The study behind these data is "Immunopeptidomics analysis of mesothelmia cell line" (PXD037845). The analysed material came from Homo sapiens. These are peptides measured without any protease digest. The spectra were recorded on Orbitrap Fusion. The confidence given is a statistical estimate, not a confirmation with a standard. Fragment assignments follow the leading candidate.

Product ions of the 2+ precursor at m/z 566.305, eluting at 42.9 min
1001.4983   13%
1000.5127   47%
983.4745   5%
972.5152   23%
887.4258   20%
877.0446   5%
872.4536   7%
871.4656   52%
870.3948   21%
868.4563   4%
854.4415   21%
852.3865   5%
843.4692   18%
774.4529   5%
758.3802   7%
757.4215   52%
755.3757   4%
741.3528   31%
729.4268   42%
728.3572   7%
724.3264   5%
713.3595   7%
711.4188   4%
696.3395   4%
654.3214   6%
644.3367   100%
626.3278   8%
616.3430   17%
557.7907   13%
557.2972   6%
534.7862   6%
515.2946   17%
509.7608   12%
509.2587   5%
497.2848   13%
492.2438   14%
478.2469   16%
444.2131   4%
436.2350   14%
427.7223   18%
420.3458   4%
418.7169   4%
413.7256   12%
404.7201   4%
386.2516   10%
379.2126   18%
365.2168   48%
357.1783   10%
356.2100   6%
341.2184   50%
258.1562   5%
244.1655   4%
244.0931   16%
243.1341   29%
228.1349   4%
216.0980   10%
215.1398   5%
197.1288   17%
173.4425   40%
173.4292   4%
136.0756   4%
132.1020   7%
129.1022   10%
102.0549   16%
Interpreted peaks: 132.1020 is y1, 258.1562 is b2, 386.2516 is b3, 515.2946 is b4, 644.3367 is b5, 757.4215 is b6, 379.2126 is b6^2, 871.4656 is b7, 436.2350 is b7^2, 1000.5127 is b8, 243.1341 is y2-H2O, 357.1783 is y3-H2O, 497.2848 is b4-H2O, 626.3278 is b5-H2O, 854.4415 is b7-NH3, 427.7223 is b7-NH3^2, 983.4745 is b8-NH3, 492.2438 is b8-NH3^2, 616.3430 is a5, 729.4268 is a6, 843.4692 is a7, 972.5152 is a8, 557.2972 is precursor-H2O^2, 557.7907 is precursor-NH3^2, 216.0980 is int(NE-CO), 228.1349 is int(IN), 244.0931 is int(NE), 102.0549 is imm E
Top candidate: RTKEEINEL (99%)
Molecular formula: C47H82N14O18; Cleavages seen: 7 of 8; Precursor neutral mass: 1130.595 Da